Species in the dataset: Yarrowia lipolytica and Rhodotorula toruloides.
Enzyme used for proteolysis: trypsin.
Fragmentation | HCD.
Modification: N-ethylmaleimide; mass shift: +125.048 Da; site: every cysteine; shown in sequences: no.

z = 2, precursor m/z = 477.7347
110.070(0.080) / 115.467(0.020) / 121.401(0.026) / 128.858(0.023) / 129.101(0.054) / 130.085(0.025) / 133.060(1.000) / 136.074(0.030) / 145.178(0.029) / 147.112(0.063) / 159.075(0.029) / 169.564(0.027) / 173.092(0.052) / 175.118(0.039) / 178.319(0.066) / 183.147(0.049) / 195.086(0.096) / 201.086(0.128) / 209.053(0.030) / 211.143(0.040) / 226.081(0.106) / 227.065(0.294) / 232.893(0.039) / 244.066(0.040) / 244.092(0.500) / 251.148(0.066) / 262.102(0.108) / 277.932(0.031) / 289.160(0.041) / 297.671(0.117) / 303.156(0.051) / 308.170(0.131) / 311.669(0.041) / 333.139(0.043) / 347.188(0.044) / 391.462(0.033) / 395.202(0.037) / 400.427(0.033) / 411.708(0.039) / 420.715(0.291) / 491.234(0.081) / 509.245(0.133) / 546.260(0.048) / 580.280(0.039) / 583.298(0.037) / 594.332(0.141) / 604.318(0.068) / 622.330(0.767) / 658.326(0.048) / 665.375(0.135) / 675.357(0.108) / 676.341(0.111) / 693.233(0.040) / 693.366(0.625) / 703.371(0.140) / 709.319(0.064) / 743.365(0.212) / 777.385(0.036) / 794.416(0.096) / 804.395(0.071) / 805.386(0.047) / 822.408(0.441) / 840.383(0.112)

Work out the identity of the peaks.
m/z 133.060: y1
m/z 262.102: y2
m/z 333.139: y3
m/z 195.086: b2
m/z 308.170: b3
m/z 395.202: b4
m/z 509.245: b5
m/z 622.330: b6
m/z 311.669: b6(2+)
m/z 693.366: b7
m/z 347.188: b7(2+)
m/z 822.408: b8
m/z 411.708: b8(2+)
m/z 244.092: y2-18
m/z 491.234: b5-18
m/z 604.318: b6-18
m/z 303.156: b6-17(2+)
m/z 675.357: b7-18
m/z 676.341: b7-17
m/z 804.395: b8-18
m/z 805.386: b8-17
m/z 594.332: a6
m/z 665.375: a7
m/z 794.416: a8
m/z 173.092: AE-28 internal
m/z 201.086: AE internal
m/z 251.148: HL internal
m/z 110.070: immonium H

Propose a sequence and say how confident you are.
GHLSNLAEN
Confidence: 0.99

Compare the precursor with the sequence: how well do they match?
Against the calculated m/z of 477.7356, the error is -1.9 ppm.

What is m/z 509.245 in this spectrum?
Peak at m/z 509.245, assigned b5: the first 5 residues (GHLSN), charge 1+.